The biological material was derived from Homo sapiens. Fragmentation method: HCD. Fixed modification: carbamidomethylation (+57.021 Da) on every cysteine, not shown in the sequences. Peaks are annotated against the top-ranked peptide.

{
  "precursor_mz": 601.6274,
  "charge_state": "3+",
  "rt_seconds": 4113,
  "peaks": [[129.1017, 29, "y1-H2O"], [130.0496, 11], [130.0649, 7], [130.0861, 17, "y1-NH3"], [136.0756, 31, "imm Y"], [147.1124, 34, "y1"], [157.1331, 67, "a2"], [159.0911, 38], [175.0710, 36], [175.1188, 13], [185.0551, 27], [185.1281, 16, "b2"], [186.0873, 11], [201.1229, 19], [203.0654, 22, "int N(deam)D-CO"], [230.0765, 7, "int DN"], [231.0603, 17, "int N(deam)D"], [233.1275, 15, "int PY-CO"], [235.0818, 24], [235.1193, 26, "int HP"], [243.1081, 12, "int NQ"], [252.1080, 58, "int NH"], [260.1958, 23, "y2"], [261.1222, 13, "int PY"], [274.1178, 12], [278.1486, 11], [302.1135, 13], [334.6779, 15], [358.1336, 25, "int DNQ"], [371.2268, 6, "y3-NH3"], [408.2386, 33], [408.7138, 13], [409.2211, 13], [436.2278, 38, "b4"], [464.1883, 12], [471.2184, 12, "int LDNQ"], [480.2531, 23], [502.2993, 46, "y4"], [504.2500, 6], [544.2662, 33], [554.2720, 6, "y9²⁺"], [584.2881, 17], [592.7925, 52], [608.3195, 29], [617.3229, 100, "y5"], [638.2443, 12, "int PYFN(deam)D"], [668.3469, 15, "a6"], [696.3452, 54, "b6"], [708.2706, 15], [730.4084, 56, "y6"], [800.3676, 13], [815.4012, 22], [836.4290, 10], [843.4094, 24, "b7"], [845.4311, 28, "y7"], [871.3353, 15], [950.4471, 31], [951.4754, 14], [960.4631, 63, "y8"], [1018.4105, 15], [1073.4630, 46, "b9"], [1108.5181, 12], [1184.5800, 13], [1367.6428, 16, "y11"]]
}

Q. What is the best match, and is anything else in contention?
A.
1. ALNHPYFN(deam)DLDNQIK | 99%

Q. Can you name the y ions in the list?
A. y1, y2, y4, y5, y6, y7, y8, y9 and y11.

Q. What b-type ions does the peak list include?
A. b2, b4, b6, b7 and b9.

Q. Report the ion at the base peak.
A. What appears at m/z 617.3229 is y5, namely the last 5 residues (DNQIK), charge 1+.